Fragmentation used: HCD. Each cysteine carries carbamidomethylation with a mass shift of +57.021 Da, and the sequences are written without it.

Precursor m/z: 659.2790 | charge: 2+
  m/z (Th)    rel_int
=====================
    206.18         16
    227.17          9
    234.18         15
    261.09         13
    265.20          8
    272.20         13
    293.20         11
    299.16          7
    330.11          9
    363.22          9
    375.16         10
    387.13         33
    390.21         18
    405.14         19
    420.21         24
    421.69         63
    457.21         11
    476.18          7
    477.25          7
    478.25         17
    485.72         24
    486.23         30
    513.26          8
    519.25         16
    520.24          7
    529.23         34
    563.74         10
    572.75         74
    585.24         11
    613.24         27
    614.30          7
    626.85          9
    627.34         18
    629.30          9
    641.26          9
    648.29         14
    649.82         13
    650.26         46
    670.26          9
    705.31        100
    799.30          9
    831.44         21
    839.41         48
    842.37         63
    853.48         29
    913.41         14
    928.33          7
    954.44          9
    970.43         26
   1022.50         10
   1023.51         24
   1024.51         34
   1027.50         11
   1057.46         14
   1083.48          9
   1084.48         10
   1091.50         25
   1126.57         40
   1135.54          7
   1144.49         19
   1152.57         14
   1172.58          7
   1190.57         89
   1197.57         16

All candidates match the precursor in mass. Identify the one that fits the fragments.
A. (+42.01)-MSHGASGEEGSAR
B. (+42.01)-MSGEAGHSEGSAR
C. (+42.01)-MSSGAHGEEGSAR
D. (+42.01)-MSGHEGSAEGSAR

Option C, (+42.01)-MSSGAHGEEGSAR.

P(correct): 99%
Ion assignments: b2 = 261.09; b3-H2O = 330.11; b4-H2O = 387.13; y4 = 390.21; b4 = 405.14; y8^2 = 421.69; y9^2 = 457.21; b5 = 476.18; y10^2 = 485.72; y5 = 519.25; y11^2 = 529.23; y12-H2O^2 = 563.74; y12^2 = 572.75; a6 = 585.24; b6 = 613.24; y6 = 648.29; b7 = 670.26; y7 = 705.31; b8 = 799.30; y8 = 842.37; y9 = 913.41; b9 = 928.33; y10 = 970.43; y11 = 1057.46; y12 = 1144.49